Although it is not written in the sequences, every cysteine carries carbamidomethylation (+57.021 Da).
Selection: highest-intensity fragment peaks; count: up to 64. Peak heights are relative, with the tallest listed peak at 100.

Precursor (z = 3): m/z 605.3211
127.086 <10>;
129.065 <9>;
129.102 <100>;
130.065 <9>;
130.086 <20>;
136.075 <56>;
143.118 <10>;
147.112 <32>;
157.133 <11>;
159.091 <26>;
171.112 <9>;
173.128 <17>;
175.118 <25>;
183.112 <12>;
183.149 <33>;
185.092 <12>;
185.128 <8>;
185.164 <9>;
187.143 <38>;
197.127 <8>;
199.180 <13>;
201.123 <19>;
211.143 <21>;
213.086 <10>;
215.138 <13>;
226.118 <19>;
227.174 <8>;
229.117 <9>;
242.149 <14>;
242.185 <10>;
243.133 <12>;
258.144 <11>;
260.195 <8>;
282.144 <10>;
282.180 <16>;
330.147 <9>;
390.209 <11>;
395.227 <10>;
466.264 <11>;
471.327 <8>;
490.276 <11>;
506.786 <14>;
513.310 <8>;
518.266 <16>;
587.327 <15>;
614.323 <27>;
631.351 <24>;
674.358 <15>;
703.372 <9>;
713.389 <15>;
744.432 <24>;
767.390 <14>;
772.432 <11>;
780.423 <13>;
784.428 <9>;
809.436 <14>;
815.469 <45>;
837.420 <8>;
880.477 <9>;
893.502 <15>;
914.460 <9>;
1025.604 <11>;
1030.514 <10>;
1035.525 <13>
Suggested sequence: SRELQVAEEFLEHVK
Est. probability: 0.90
Lower-ranked matches: none
Modified residues: none | Calculated monoisotopic mass: 1812.9370 Da | Precursor error: +2.5 ppm | Bonds covered: 5 of 14 | Species: Sparus aurata | Precursor neutral mass: 1812.941 Da
What each peak is: 129.10 [y(1)-H2O], 147.11 [y(1)], 614.32 [b(5)], 130.09 [y(1)-NH3], 713.39 [b(6)], 772.43 [y(6)], 1030.51 [y(8)], 784.43 [b(7)]

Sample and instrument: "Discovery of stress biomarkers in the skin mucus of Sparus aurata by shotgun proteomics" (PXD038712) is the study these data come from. In terms of species, the sample is from Sparus aurata. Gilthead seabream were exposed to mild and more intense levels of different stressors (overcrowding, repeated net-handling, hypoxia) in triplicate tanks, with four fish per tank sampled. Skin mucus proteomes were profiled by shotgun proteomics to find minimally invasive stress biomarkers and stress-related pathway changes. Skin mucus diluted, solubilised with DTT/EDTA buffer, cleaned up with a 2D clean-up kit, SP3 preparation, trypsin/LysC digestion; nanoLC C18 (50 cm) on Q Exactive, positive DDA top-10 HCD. Digestion enzyme: trypsin. What were the spectra measured on? Q Exactive.